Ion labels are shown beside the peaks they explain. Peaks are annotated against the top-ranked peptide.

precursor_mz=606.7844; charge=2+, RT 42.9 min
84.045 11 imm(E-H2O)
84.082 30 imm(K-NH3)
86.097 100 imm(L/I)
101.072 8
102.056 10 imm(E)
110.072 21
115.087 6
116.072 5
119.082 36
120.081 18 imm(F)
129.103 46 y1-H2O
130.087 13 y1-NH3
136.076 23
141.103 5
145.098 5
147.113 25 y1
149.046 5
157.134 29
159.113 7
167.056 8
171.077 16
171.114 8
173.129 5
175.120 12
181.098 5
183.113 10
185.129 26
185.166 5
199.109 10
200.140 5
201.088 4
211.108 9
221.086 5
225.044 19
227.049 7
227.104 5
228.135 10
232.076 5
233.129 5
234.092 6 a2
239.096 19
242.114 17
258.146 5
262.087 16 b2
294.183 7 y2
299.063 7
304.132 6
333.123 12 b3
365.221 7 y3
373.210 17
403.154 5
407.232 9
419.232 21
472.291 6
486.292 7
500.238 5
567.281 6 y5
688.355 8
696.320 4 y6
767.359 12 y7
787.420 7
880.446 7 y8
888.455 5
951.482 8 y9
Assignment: TC(cam)ALAESDAFK [confident]
PTMs: carbamidomethylation on C2 | Molecular formula: C51H81N13O19S | Error: +4.1 ppm | Matched intensity: 42% | Cleavages seen: 8 of 10 | From protein: Lipoprotein (KsCSTR_17730, Q1Q278) | Protein positions: 83-93 | Neutral mass: 1211.554 Da | Order not fixed by the main ion series: T1-C2, S7-D8
Apparently also in the isolation window: LNPTVSDLPEK, 2+, precursor 606.83. Ions: b2 228.135, y3 373.210, y4 486.292, y6 688.355, y7 787.420

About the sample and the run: The study covers Candidatus Kuenenia stuttgartensis and Candidatus Brocadia sapporoensis. The study characterises the surface-layer protein glycosylation of anammox bacteria, mainly Ca. Kuenenia stuttgartiensis, using a new untargeted glycoproteomics approach that bins glycan masses from high-resolution shotgun proteomics data. Enrichment culture biomass and a gel-isolated putative surface-layer protein of Ca. Brocadia sapporoensis were analysed. Experimental condition: material: enrichment culture biomass. The protein sample was treated with trypsin for digestion. Instrument and fragmentation method: Q Exactive, HCD.